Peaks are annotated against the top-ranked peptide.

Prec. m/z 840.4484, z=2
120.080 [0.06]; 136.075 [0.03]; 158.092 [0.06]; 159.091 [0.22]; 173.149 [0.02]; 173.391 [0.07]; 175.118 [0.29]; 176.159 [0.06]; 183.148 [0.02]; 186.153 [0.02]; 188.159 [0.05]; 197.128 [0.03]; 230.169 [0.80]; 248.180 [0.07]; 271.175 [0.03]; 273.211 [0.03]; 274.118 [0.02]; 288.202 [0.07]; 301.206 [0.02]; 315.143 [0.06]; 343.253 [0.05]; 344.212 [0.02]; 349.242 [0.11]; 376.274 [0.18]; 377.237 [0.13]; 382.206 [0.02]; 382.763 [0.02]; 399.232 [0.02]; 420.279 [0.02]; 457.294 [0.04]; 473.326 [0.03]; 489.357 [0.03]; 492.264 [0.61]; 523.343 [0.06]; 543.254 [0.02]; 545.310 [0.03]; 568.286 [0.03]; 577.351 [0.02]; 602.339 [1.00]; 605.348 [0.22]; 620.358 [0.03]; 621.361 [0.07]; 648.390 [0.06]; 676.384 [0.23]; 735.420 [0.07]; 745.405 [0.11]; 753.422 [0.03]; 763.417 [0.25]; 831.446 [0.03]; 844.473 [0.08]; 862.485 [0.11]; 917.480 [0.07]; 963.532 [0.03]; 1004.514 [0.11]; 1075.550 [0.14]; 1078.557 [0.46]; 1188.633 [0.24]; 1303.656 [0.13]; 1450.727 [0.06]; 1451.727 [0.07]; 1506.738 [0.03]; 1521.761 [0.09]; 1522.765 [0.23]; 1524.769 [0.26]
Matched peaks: 175.118 -> y_1 +R; 288.202 -> y_2 +L; 602.339 -> y_4 +WQ; 917.480 -> y_7 +VTD; 1004.514 -> y_8 +S; 1075.550 -> y_9 +A; 1188.633 -> y_10 +L; 1303.656 -> y_11 +D; 377.237 -> b_1 +(tmt)-F; 492.264 -> b_2 +D; 605.348 -> b_3 +L; 676.384 -> b_4 +A; 763.417 -> b_5 +S; 862.485 -> b_6 +V; 963.532 -> b_7 +T; 1078.557 -> b_8 +D; 158.092 -> y_1-17; 271.175 -> y_2-17; 399.232 -> y_3-17; 745.405 -> b_5-18; 844.473 -> b_6-18; 349.242 -> a_1; 577.351 -> a_3; 648.390 -> a_4; 735.420 -> a_5; 831.446 -> parent-18^2; 315.143 -> int WQ; 543.254 -> int DWQL; 120.080 -> imm F; 159.091 -> imm W; 230.169 -> intact tag
Candidate peptides:
- (tmt)-FDLASVTDWQLR - 99%
PTMs: a TMT 6/10/11-plex tag on the N-terminus | Molecular formula: C74[13C]4H119N18[15N]O22 | Calculated mass: 1678.8882 Da | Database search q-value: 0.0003 | Source protein: Epoxide hydrolase (Jheh3, A0A023SGM0) | Residues: 411-422 | Organism: Drosophila melanogaster | Neutral mass: 1678.882 Da | Residues the ladder does not order: W9-Q10

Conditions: Source species: Drosophila melanogaster. Sample details: run type: fraction series; strain: w1118; material: thorax (skeletal muscle), male; mixed conditions: age 1 week and 8 weeks; fraction: 4. Proteolysis: trypsin. The instrument was Orbitrap Fusion, and the fragmentation method was HCD.